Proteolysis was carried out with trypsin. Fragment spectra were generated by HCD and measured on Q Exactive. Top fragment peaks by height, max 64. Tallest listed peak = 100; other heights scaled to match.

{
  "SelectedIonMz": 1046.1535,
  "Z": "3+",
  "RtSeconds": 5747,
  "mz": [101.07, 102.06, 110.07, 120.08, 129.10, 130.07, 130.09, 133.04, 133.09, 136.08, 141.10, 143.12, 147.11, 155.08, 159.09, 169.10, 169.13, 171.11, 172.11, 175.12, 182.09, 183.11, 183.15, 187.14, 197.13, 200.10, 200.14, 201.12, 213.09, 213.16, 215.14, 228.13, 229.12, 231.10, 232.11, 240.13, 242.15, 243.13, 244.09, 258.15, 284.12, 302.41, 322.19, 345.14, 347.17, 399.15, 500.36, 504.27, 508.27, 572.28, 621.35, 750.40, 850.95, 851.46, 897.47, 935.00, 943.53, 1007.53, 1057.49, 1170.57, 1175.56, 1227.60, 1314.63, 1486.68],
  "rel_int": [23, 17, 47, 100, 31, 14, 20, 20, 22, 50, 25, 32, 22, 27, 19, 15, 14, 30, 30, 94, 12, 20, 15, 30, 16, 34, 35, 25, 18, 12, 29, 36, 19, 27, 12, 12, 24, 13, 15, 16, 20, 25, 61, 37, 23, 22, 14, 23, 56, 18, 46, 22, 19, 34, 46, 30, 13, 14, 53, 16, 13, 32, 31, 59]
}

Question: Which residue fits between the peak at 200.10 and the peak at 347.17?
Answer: Spacing 147.07 -> phenylalanine (F), residue mass 147.07.

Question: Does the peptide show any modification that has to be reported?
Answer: Yes (a diglycine remnant of ubiquitin on K4, oxidation on M8 and carbamidomethylation on C20).

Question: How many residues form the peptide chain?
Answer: A total of 26 residues.

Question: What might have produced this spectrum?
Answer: QAFK(gg)TADM(ox)GLTENIGDSGLC(cam)FELWFR, probability 0.99

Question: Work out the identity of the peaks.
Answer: y(1)+ (175.12), y(2)+ (322.19), y(3)+ (508.27), y(4)+ (621.35), y(5)+ (750.40), y(6)+ (897.47), y(7)+ (1057.49), y(8)+ (1170.57), y(9)+ (1227.60), y(10)+ (1314.63), y(12)+ (1486.68), b(2)+ (200.10), b(3)+ (347.17), b(2)-H2O+ (182.09), b(4)-NH3+ (572.28), b(10)-H2O+ (1175.56), a(1)+ (101.07), a(2)+ (172.11), int(GL-CO) (143.12), int(GL) (171.11), int(LT-CO) (187.14), int(LT-H2O) (197.13), int(NI-CO) (200.14), int(TE-H2O) (213.09), int(LT) (215.14), int(NI) (228.13), int(TE) (231.10), int(SGL-H2O) (240.13), int(EL) (243.13), int(EN) (244.09), int(SGL) (258.15), int(TEN) (345.14), immonium E (102.06), immonium F (120.08), immonium C(cam) (133.04), immonium W (159.09)